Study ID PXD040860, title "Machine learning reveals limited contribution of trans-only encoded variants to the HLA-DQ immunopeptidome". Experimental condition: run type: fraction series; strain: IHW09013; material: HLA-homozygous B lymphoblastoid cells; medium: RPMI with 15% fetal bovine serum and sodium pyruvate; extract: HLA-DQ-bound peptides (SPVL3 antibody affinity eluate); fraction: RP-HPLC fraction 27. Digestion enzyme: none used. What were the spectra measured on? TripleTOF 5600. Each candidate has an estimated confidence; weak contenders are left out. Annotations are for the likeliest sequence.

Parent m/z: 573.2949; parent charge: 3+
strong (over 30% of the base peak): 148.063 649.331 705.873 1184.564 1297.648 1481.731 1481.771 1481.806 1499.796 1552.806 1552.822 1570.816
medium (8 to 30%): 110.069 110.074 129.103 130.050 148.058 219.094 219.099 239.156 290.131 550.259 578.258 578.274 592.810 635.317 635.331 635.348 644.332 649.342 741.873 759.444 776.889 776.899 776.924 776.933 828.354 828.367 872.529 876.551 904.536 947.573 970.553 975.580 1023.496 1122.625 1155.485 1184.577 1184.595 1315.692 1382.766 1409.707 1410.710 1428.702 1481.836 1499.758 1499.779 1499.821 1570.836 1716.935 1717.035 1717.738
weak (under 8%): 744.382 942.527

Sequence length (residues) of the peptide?
The peptide has 15 residues.

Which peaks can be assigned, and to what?
110.07 -> imm H, 130.05 -> y1-H2O, 148.06 -> y1, 219.10 -> y2, 290.13 -> y3, 578.26 -> b5-H2O, 592.81 -> b10-H2O^2, 649.33 -> b11-H2O^2, 705.87 -> b12-H2O^2, 741.87 -> b13-NH3^2, 759.44 -> y7, 776.90 -> b14-H2O^2, 828.35 -> b7-H2O, 872.53 -> y8, 1122.63 -> y10, 1184.56 -> b10-H2O, 1297.65 -> b11-H2O, 1315.69 -> b11, 1410.71 -> b12-H2O, 1428.70 -> b12, 1481.77 -> b13-H2O, 1499.78 -> b13, 1552.81 -> b14-H2O, 1570.82 -> b14

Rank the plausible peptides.
1. ESELHSYLSRLIAAE - 99%